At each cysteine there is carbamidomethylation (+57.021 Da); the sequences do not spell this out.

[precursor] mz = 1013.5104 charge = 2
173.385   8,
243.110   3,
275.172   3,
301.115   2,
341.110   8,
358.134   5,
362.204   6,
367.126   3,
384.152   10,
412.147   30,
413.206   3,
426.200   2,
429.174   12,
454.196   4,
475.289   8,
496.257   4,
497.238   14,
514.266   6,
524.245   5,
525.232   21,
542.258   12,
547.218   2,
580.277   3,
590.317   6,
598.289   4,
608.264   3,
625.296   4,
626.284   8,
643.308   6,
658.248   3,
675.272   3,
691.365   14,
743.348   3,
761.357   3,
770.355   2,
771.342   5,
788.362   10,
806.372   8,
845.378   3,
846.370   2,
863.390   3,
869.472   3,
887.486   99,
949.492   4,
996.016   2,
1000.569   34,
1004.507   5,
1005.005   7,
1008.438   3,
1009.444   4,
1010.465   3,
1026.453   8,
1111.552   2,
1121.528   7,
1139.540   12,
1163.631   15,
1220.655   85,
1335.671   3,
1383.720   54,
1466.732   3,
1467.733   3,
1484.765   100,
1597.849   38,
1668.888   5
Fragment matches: 275.172 [y2 +QK]; 362.204 [y3 +S]; 475.289 [y4 +L]; 590.317 [y5 +D]; 691.365 [y6 +T]; 887.486 [y8 +PV]; 1000.569 [y9 +L]; 1163.631 [y10 +Y]; 1220.655 [y11 +G]; 1383.720 [y12 +Y]; 1484.765 [y13 +T]; 1597.849 [y14 +I]; 1668.888 [y15 +A]; 949.492 [y17(2+) +NN[+0.9840]]; 243.110 [b3 +AGN]; 358.134 [b4 +N[+0.9840]]; 429.174 [b5 +A]; 542.258 [b6 +I]; 643.308 [b7 +T]; 806.372 [b8 +Y]; 863.390 [b9 +G]; 1026.453 [b10 +Y]; 1139.540 [b11 +L]; 1335.671 [b13 +PV]; 869.472 [y8-H2O]; 1467.733 [y13-NH3]; 341.110 [b4-NH3]; 412.147 [b5-NH3]; 524.245 [b6-H2O]; 525.232 [b6-NH3]; 625.296 [b7-H2O]; 626.284 [b7-NH3]; 788.362 [b8-H2O]; 845.378 [b9-H2O]; 846.370 [b9-NH3]; 1008.438 [b10-H2O]; 1121.528 [b11-H2O]; 514.266 [a6]; 1111.552 [a11]; 1004.507 [precursor-H2O(2+)]; 1005.005 [precursor-NH3(2+)]; 301.115 [int(NN[+0.9840]A)]; 413.206 [int(PVTD)]; 497.238 [int(YGYL)]
Candidates:
#1 AGNN[+0.9840]AITYGYLPVTDLSQK [0.75]
#2 AGN[+0.9840]NAITYGYLPVTDLSQK [0.25]
Same sequence; the site is what is uncertain.
Observed mass: 2025.006 Da

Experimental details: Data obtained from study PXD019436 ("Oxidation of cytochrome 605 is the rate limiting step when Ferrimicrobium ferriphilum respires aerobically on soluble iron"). This one is from Ferrimicrobium acidiphilum DSM 19497. Recorded for this sample: strain: DSM 19497; material: cells. Digestion protease: trypsin. Data were collected with HCD fragmentation on Orbitrap Fusion.